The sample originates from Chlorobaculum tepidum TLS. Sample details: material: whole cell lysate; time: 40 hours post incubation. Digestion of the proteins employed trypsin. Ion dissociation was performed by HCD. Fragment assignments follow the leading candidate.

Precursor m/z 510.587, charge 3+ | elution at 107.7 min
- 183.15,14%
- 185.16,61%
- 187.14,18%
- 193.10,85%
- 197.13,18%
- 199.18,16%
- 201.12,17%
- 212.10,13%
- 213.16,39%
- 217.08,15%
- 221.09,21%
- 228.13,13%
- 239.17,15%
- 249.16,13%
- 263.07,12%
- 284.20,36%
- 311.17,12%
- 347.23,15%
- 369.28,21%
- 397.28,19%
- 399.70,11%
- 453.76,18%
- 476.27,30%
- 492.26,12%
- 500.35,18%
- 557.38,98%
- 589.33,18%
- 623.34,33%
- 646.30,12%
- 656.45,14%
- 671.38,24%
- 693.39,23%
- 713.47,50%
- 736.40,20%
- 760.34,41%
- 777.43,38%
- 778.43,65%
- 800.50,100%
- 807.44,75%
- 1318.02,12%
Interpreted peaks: y3 +TVK = 347.23; y4 +E = 476.27; y5 +F = 623.34; b2 +M(ox)D = 263.07; b6 = 646.30; b7 +N = 760.34
Peptide candidates:
#1 M(ox)DRVGANFFETVK | 90%
Theoretical neutral mass: 1528.7344 Da; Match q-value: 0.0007; Organism: Chlorobaculum tepidum